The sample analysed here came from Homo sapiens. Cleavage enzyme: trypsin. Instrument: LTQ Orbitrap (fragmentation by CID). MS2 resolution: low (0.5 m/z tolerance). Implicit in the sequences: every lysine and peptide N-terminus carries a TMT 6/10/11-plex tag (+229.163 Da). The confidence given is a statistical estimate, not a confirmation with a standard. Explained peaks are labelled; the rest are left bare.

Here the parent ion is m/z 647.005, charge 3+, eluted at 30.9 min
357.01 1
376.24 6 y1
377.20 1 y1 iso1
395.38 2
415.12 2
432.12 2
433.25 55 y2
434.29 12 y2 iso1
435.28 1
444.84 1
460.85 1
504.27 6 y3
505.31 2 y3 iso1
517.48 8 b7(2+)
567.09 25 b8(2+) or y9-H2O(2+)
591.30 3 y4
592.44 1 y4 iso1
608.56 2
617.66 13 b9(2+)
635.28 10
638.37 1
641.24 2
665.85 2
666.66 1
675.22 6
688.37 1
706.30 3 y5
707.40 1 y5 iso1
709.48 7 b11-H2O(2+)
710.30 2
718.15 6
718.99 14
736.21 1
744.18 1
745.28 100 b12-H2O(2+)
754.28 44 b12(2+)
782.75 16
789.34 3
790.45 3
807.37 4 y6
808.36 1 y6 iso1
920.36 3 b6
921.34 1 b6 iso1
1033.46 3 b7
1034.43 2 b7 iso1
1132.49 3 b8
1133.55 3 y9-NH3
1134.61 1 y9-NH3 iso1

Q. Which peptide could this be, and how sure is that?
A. QMENGMLVTDSAGK
Est. probability: 99%

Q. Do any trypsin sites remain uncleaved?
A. None.

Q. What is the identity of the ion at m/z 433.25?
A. m/z 433.25 is identified as y2, representing the last 2 residues (GK), charge 1+.